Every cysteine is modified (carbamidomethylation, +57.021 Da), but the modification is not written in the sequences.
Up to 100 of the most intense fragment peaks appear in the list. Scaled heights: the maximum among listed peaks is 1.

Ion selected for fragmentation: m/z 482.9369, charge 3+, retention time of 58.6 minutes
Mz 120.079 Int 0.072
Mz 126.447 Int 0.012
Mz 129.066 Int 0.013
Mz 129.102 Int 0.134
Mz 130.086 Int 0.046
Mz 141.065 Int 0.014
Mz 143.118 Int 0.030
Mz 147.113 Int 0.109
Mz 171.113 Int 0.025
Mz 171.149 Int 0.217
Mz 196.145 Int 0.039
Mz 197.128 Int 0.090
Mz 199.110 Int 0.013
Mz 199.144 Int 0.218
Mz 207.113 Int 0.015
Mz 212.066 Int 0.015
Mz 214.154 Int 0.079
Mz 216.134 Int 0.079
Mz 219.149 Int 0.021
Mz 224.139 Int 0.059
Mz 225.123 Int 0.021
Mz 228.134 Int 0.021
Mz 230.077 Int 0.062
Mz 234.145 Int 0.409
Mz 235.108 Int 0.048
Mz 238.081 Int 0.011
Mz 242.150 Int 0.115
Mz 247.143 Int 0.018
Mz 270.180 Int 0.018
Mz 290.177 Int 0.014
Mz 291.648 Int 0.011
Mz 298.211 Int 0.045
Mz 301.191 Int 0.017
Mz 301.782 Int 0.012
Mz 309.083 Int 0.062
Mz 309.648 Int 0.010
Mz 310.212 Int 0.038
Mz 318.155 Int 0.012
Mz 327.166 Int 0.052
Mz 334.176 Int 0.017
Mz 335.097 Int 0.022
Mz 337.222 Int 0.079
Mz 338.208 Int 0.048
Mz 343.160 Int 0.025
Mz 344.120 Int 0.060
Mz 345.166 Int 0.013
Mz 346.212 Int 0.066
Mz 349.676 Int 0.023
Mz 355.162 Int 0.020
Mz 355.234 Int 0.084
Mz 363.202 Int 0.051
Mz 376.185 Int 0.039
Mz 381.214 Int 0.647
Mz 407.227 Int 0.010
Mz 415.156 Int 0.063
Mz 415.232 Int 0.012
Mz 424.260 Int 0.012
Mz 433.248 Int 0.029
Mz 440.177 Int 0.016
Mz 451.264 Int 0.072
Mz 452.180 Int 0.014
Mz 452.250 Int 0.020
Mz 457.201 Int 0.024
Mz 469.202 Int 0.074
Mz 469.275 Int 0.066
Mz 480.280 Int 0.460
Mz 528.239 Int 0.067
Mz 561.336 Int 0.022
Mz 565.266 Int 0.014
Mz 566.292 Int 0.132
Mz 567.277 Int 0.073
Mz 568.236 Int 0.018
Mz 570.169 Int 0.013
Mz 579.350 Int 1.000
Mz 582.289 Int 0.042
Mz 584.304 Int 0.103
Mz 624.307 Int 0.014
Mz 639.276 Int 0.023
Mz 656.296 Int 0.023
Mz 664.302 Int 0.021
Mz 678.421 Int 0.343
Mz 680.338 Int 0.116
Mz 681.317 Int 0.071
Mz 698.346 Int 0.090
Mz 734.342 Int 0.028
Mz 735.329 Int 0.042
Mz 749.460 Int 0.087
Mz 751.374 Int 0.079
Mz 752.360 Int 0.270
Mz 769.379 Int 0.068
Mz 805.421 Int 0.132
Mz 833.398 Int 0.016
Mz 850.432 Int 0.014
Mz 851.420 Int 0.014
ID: QLINDNAVVVFSK
P(correct): 99%
Molecular formula: C65H107N17O20 | Calculated monoisotopic mass: 1445.7878 Da | Precursor error: +0.7 ppm | Cleavages seen: 11 of 12 | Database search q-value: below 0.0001 | From protein: Glutaredoxin domain-containing protein (SMACR_03922, A0A8S9A1F4) | Location: 98-110 | Observed mass: 1445.789 Da | Residues the ladder does not order: Q1-L2
Fragment matches: immonium F at 120.08, y1-H2O at 129.10, y1-NH3 at 130.09, internal AV-CO at 143.12, y1 at 147.11, internal AV at 171.11, internal VV-CO at 171.15, internal VV at 199.14, internal FS-CO at 207.11, a2 at 214.15, y2-H2O at 216.13, internal VF-CO at 219.15, b2-H2O at 224.14, b2-NH3 at 225.12, internal IN at 228.13, internal ND at 230.08, y2 at 234.15, internal FS at 235.11, b2 at 242.15, internal VF at 247.14, internal AVV at 270.18, y5 2+ at 290.18, internal VVV at 298.21, internal VFS at 334.18, b3-H2O at 337.22, b3-NH3 at 338.21, internal IND at 343.16, internal NDN at 344.12, internal VVF at 346.21, b3 at 355.23, y3-H2O at 363.20, y3 at 381.21, internal NDNA at 415.16, b4-H2O at 451.26, b4-NH3 at 452.25, internal INDN at 457.20, b4 at 469.28, y4 at 480.28, y5-H2O at 561.34, b5-H2O at 566.29, b5-NH3 at 567.28, y5 at 579.35, b5 at 584.30, y6 at 678.42, b6-H2O at 680.34, b6-NH3 at 681.32, b6 at 698.35, y7 at 749.46, b7-H2O at 751.37, b7-NH3 at 752.36, b7 at 769.38, b8-H2O at 850.43, b8-NH3 at 851.42

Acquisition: Sample: Sordaria macrospora. Conditions of this sample: strain: R19027 (wild type); genotype: wild type; genome: PRJNA391581; material: mycelium; time: 7 days; medium: BMM liquid medium; method: trypsin digestion, pH 8. The digestion used trypsin.